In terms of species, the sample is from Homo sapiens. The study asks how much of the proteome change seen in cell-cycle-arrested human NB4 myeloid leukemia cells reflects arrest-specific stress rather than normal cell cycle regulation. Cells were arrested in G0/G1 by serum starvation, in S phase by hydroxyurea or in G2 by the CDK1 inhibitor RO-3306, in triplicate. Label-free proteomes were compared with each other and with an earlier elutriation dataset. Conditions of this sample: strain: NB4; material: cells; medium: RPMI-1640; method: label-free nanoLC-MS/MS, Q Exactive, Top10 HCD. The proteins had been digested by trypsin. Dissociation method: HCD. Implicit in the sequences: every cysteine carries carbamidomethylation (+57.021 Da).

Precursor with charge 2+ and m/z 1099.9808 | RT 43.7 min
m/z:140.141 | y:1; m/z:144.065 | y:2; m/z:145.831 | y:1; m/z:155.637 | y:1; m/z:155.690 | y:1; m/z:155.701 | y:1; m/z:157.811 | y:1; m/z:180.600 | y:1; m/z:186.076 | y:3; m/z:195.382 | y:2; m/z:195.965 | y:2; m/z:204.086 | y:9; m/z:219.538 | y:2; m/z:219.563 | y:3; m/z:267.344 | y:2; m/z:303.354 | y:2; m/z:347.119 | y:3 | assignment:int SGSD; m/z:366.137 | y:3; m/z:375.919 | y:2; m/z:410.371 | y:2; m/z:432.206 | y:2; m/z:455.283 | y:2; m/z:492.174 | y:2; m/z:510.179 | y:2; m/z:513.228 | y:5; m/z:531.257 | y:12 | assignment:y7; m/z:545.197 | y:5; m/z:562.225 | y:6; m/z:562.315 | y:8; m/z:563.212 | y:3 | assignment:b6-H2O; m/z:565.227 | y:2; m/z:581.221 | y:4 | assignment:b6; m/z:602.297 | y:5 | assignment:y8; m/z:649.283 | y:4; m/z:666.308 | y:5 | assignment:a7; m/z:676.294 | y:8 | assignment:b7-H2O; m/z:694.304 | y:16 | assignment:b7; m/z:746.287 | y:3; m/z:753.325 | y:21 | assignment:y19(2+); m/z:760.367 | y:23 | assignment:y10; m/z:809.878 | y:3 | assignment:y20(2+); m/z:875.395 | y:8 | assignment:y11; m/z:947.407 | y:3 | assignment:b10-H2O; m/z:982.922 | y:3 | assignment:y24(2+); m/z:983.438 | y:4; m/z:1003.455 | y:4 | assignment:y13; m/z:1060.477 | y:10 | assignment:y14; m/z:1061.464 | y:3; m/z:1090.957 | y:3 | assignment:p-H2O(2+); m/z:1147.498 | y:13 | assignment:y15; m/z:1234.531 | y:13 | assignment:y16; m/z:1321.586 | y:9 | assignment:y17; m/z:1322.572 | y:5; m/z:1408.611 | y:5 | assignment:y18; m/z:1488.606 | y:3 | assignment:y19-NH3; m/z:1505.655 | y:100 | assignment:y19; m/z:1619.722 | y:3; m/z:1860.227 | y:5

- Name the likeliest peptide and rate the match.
  AYSGSDLPSSSSGGAN[Deamidated]GTAGGGGGAR
Conf.: 99%
Also possible: none

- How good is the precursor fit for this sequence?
  Calculated m/z: 1099.9809; error: -0.1 ppm.

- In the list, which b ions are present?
  b6 and b7.

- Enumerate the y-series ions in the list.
  y7, y8, y10, y11, y13, y14, y15, y16, y17, y18, y19, y20 and y24.

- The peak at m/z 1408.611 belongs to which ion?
  m/z 1408.611 corresponds to y18, i.e. the last 18 residues (SSSSGGANGTAGGGGGAR), charge 1+.